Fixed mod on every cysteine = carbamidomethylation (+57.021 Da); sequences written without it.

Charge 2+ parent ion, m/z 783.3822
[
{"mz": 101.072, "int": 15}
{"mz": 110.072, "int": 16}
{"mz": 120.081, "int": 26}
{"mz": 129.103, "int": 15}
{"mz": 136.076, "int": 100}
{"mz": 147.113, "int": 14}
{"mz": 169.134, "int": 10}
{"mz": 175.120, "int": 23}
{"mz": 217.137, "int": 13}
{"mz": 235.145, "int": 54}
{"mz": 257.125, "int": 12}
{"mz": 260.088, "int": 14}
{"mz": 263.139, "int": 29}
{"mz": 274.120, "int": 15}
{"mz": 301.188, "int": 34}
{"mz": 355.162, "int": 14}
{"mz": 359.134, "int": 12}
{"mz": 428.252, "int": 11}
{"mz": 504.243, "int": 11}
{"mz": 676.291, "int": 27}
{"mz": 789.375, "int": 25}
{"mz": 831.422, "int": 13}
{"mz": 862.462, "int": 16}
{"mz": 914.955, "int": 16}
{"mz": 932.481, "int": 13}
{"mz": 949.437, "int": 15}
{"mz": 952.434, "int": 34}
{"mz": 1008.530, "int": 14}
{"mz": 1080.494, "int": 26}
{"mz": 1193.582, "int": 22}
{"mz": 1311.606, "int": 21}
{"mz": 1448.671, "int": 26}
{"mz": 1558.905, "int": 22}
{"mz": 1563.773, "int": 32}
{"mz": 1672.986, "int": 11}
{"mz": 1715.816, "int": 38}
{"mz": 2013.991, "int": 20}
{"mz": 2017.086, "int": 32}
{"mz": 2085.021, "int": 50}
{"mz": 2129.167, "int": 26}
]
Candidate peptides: {"DGSILQYLGDAEER": "90%"}
Modified residues: none | Error: +8.3 ppm | Cleavages seen: 8 of 13 | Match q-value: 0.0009 | Source protein: Uncharacterized protein (Tb11.47.0007, Q387B0) | Residues: 604-617 | Order taken from the database: D1-S3, G9-D10, A11-E13
Ion assignments: 136.076 = Imm-Y, 952.434 = y8, 676.291 = y6, 1080.494 = y9, 789.375 = y7, 175.120 = y1, 1193.582 = y10, 101.072 = Imm-Q, 260.088 = b3, 355.162 = b4-H2O, 504.243 = y4

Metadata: The biological material was derived from Trypanosoma brucei. Enzyme used for proteolysis: trypsin. Instrument used: Q Exactive. Fragment m/z values are singly charged equivalents where a charge could be assigned, and as recorded otherwise.